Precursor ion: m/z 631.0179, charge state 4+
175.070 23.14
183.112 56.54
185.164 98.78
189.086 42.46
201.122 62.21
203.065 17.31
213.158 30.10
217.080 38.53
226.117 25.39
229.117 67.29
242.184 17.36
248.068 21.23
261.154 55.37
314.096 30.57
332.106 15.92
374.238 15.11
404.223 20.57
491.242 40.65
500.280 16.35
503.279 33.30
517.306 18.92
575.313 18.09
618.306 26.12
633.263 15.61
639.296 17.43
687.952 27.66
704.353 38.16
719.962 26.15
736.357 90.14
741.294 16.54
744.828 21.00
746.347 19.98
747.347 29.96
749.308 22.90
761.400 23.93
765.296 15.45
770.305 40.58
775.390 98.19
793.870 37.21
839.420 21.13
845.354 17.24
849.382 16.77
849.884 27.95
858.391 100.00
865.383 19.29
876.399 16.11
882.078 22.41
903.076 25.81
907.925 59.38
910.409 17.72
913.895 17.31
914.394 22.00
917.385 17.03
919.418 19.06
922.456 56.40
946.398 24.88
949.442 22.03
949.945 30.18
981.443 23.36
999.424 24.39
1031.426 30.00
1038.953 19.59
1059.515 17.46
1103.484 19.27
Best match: VLSC[Carbamidomethyl]GNGGSHC[Carbamidomethyl]DAM[Oxidation]HFAEELTGR - favoured; else VISC[Carbamidomethyl]GNGGSHC[Carbamidomethyl]DAM[Oxidation]HFAEELTGR - outside chance
Peak labels (best match): 185.164 = a2, 775.390 = y7, 922.456 = y8, 770.305 = y21^3+, 704.353 = y6, 213.158 = b2, 1031.426 = y19^2+, 687.952 = y19^3+, 999.424 = y19-CH4SO^2+, 575.313 = y5, 1059.515 = y9, 639.296 = y11^2+, 845.354 = y14^2+, 917.385 = y16^2+, 741.294 = y20^3+

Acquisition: Proteins were digested with trypsin. The measurements used Orbitrap Fusion Lumos as the mass spectrometer and HCD for fragmentation.